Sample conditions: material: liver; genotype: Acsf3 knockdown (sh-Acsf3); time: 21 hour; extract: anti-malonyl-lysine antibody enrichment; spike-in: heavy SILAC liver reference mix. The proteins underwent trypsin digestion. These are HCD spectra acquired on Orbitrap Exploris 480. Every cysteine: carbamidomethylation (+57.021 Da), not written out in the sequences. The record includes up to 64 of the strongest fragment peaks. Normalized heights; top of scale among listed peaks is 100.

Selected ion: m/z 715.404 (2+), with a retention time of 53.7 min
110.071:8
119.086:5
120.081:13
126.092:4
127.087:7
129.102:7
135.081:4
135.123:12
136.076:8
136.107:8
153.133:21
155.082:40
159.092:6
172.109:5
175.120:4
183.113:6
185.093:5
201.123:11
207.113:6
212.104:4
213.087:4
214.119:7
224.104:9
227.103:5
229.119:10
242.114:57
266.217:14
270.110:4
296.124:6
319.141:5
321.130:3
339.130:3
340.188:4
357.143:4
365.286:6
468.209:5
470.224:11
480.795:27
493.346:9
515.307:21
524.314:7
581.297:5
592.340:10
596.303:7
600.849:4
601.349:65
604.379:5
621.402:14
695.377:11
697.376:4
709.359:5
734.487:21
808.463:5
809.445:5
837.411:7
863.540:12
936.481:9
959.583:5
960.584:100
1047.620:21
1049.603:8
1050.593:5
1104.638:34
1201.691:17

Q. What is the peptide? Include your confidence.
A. LDPGSPELQQVLK(+6.02)
Confidence: confident

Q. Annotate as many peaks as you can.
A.
* 127.087 = int(PG-28)
* 135.123 = y1-18
* 136.107 = y1-17
* 153.133 = y1
* 155.082 = int(PG)
* 185.093 = int(SP)
* 201.123 = a2
* 213.087 = int(DP)
* 224.104 = int(PGS-18)
* 227.103 = int(PE)
* 229.119 = b2
* 242.114 = int(PGS)
* 266.217 = y2
* 270.110 = int(DPG)
* 340.188 = int(PEL)
* 357.143 = int(DPGS)
* 365.286 = y3
* 468.209 = int(PGSPE)
* 470.224 = b5
* 480.795 = y8^2+
* 493.346 = y4
* 515.307 = y9-18^2+
* 524.314 = y9^2+
* 581.297 = int(PGSPEL)
* 592.340 = y11-18^2+
* 596.303 = int(PELQQ)
* 601.349 = y11^2+
* 604.379 = y5-17
* 621.402 = y5
* 695.377 = int(PELQQV)
* 734.487 = y6
* 960.584 = y8
* 1047.620 = y9
* 1104.638 = y10
* 1201.691 = y11

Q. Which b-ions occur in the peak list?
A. b2 and b5.

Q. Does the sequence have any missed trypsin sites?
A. No missed sites.

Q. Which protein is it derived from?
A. Fatty acid synthase (Fasn, P19096), residues 1479 to 1491.